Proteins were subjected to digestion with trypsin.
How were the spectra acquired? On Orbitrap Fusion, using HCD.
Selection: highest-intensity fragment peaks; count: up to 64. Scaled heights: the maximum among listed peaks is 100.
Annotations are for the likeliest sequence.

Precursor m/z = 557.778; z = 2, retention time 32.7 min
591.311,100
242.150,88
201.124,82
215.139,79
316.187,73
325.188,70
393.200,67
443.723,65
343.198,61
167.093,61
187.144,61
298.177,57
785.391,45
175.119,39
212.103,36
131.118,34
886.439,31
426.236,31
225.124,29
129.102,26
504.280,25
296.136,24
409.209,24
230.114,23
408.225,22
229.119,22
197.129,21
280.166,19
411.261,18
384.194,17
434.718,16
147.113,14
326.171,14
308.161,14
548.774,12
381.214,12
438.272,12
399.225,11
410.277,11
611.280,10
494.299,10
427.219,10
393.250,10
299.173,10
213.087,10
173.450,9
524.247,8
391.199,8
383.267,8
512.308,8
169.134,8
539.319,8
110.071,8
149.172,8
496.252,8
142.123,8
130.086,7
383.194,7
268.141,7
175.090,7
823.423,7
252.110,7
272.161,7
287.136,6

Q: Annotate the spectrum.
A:
* 110.071 = imm(H)
* 175.119 = y1+
* 201.124 = a2+
* 229.119 = b2+
* 287.136 = y2-NH3+
* 384.194 = y6-H2O++
* 393.200 = y6++
* 434.718 = y7-H2O++
* 443.723 = y7++
* 496.252 = a4+
* 504.280 = y4+
* 524.247 = b4+
* 548.774 = precursor-H2O++
* 591.311 = y5+
* 611.280 = b5+
* 785.391 = y6+
* 886.439 = y7+

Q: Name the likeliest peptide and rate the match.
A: DITH[Carbamidomethyl]STVER
Assignment confidence: probable